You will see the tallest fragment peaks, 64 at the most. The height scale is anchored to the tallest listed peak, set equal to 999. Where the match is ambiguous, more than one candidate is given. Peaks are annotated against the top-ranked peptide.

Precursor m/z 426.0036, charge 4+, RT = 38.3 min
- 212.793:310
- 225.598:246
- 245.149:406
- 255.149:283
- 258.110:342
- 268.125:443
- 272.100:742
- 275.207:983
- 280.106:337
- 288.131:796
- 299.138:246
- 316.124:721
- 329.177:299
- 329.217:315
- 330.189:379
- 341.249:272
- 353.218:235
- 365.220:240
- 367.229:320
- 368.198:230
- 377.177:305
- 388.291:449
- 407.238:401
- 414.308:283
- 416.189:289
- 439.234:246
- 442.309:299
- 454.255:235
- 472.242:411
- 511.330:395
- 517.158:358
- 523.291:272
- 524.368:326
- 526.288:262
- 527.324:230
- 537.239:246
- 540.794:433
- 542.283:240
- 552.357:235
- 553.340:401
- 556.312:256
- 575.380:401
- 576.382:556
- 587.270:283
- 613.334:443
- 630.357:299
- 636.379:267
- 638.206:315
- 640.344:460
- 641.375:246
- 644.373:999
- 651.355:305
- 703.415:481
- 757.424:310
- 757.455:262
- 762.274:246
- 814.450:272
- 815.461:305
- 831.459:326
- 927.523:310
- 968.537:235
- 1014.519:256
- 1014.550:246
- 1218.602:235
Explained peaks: 275.207: y2 | 388.291: y3 | 407.238: y6-H2O(2+) | 414.308: a4 | 442.309: b4 | 630.357: y10(2+) | 703.415: y5 | 757.455: b7 | 814.450: y6-NH3 | 831.459: y6 | 927.523: y7-NH3 | 1014.550: y8-NH3
Proposed peptide: VTLKVESIQEWLKK 90%
Modified residues: none; Molecular formula: C79H133N19O22; Precursor mass error: -1.2 ppm; Share of listed intensity explained: 20%; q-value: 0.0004; Protein's organism: Caulobacter vibrioides; Neutral mass: 1699.985 Da

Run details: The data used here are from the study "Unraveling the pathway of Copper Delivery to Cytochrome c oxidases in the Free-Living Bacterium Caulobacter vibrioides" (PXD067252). Sample organism: Caulobacter vibrioides NA1000. Sample conditions: strain: NA1000; material: whole cells. Protease for the digest: trypsin. Spectrometer: timsTOF Pro.